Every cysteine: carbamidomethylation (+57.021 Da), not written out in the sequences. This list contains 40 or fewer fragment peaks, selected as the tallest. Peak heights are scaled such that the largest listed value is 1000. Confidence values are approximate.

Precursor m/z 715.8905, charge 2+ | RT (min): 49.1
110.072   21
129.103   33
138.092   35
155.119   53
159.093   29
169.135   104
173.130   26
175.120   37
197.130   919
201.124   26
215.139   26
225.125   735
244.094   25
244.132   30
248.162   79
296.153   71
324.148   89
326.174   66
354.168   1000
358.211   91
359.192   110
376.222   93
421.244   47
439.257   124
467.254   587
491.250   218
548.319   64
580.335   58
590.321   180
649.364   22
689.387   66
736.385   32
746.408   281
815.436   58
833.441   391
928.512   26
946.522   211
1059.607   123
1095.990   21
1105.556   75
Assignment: (ac)-TVELLSGVVDQTK (0.99)
PTMs: acetylation on the N-terminus
Explained intensity: 71%
Bonds covered: 9 of 12
From protein: Electrogenic aspartate/glutamate antiporter SLC25A13, mitochondrial (SLC25A13, Q9UJS0)
Protein's organism: Homo sapiens
Measured neutral mass: 1429.766 Da
Stretches of unproven order: T1-E3, T12-K13
Ions assigned:
129.10 → y1-H2O+
173.13 → internal LS-CO
201.12 → internal LS
215.14 → a2+
225.13 → b2-H2O+
244.09 → internal DQ
244.13 → internal SGV
248.16 → y2+
354.17 → b3-H2O+
358.21 → y3-H2O+
359.19 → y3-NH3+
376.22 → y3+
467.25 → b4-H2O+
491.25 → y4+
580.34 → b5-H2O+
590.32 → y5+
689.39 → y6+
746.41 → y7+
815.44 → y8-H2O+
833.44 → y8+
928.51 → y9-H2O+
946.52 → y9+
1059.61 → y10+

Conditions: Sample source (organism): Homo sapiens. Protease: trypsin. Method used for fragmentation: HCD.